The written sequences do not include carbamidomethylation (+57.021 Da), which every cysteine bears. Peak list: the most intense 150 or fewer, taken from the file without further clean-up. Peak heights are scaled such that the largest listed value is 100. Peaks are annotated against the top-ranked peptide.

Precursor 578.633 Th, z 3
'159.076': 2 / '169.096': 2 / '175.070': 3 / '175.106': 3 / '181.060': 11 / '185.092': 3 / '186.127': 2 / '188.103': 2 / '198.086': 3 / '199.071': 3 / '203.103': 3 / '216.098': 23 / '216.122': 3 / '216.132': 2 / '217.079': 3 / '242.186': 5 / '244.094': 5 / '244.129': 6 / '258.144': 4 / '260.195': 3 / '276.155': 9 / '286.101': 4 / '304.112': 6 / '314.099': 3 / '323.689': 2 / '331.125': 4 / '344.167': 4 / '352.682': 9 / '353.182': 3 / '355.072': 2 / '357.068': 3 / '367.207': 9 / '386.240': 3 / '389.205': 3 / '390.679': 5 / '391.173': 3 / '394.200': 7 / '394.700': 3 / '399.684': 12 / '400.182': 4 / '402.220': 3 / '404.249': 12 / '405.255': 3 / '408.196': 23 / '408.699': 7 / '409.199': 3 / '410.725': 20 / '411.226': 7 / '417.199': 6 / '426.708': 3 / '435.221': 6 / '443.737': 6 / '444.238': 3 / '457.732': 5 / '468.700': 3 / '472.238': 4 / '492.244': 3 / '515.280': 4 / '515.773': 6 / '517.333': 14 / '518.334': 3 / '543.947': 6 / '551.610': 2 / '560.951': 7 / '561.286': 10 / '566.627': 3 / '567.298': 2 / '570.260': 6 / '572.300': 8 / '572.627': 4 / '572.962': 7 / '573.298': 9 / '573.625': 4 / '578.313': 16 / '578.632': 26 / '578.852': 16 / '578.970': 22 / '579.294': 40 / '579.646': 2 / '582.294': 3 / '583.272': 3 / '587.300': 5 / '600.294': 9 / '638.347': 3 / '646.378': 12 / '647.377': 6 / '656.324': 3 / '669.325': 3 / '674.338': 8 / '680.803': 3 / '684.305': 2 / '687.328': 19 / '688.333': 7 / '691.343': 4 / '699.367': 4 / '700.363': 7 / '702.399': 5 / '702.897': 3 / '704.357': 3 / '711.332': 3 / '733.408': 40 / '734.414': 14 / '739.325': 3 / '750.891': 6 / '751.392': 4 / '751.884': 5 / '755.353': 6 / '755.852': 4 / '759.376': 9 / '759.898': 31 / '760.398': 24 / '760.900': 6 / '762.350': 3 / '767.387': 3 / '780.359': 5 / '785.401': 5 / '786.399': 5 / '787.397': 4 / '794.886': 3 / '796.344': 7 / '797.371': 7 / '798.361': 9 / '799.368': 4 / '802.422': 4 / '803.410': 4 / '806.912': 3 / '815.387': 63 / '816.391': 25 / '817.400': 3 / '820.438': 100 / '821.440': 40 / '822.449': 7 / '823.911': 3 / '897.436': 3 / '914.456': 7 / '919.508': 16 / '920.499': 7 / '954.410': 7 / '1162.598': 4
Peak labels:
276.155	y2
404.249	y3
517.333	y4
646.378	y5
323.689	y5^2
733.408	y6
367.207	y6^2
820.438	y7
410.725	y7^2
919.508	y8
1162.598	y10
638.347	y11^2
759.898	y13^2
216.098	b2
331.125	b3
572.300	b5
687.328	b6
344.167	b6^2
815.387	b7
408.196	b7^2
914.456	b8
457.732	b8^2
258.144	y2-18
386.240	y3-18
802.422	y7-18
803.410	y7-17
515.280	y9-18^2
515.773	y9-17^2
750.891	y13-18^2
198.086	b2-18
199.071	b2-17
314.099	b3-17
669.325	b6-18
797.371	b7-18
798.361	b7-17
399.684	b7-17^2
897.436	b8-17
492.244	b9-18^2
188.103	a2
787.397	a7
572.627	p-18^3
572.962	p-17^3
578.632	p^3
175.070	int(SS)
216.132	int(DK-28)
217.079	int(SE)
242.186	int(KL)
244.094	int(QD)
244.129	int(DK)
286.101	int(SSE-18)
304.112	int(SSE)
417.199	int(SSEI)
472.238	int(DKLD)
400.182	b7-17^2 iso1
405.255	y3 iso1
408.699	b7^2 iso1
409.199	b7^2 iso2
411.226	y7^2 iso1
518.334	y4 iso1
573.298	p-17^3 iso1
578.970	p^3 iso1
647.377	y5 iso1
688.333	b6 iso1
734.414	y6 iso1
751.392	y13-18^2 iso1
760.398	y13^2 iso1
760.900	y13^2 iso2
799.368	b7-17 iso1
816.391	b7 iso1
817.400	b7 iso2
821.440	y7 iso1
822.449	y7 iso2
Ranked matches:
* SQDKLDQVSSEIKEK: secure, 99%
Explained intensity: 69%
Bonds covered: 12 of 14
Organism: Cricetulus griseus
Precursor neutral mass: 1732.877 Da

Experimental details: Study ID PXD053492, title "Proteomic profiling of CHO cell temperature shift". The sample under study is from Cricetulus griseus. Experimental condition: strain: CHO-K1 (monoclonal antibody producing); material: cells; medium: SFM-II; treatment: temperature shift to 31 °C. The protease used was trypsin. Spectra were acquired by HCD fragmentation; the instrument was Orbitrap Eclipse.